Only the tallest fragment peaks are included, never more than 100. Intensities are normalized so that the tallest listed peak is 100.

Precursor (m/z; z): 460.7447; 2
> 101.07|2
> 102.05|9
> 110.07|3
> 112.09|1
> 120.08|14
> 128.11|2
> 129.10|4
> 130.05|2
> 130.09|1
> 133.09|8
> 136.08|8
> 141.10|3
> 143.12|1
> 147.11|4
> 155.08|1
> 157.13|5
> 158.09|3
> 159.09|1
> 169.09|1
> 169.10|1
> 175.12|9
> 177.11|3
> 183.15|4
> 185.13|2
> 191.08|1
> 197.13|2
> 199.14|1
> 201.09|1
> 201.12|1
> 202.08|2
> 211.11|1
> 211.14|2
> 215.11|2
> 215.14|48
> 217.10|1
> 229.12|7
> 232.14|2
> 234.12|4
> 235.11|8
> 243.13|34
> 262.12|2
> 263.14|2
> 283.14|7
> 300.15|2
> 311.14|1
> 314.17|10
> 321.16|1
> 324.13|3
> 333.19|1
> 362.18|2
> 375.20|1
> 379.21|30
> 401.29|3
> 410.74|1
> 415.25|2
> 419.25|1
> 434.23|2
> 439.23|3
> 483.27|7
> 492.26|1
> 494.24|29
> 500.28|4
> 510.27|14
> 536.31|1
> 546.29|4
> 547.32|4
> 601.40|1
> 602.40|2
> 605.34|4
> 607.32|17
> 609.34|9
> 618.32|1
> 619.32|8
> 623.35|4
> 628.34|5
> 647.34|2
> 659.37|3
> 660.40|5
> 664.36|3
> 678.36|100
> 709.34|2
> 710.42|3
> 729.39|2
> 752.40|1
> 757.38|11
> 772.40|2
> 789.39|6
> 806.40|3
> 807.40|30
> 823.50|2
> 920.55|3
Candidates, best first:
* LEAIDFGR: high, 99%
Calculated mass: 919.4763 Da; Mass error: -1.6 ppm; Matched intensity: 63%; Bond coverage: 7 of 7; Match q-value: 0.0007; Neutral mass: 919.475 Da
Ion assignments: [(175.12, "y(1)"), (232.14, "y(2)"), (379.21, "y(3)"), (494.24, "y(4)"), (607.32, "y(5)"), (678.36, "y(6)"), (807.40, "y(7)"), (243.13, "b(2)"), (314.17, "b(3)"), (158.09, "y(1)-NH3"), (215.11, "y(2)-NH3"), (362.18, "y(3)-NH3"), (789.39, "y(7)-H2O"), (215.14, "a(2)"), (157.13, "int(AI-CO)"), (185.13, "int(AI)"), (201.09, "int(EA)"), (201.12, "int(ID-CO)"), (229.12, "int(ID)"), (300.15, "int(AID)"), (102.05, "immonium E"), (112.09, "immonium R-NH3"), (120.08, "immonium F")]

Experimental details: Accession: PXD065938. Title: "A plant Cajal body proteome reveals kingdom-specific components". The sample derives from Nicotiana benthamiana. Sample details: material: leaf nuclear fractions and isolated Cajal bodies; extract: fluorescence-activated sorted nuclei and particles, crosslink reversed; method: label-free, Orbitrap Exploris 480, top20 HCD; pooled peak list. The proteins had been digested by trypsin. Fragment m/z values are singly charged equivalents where a charge could be assigned, and as recorded otherwise.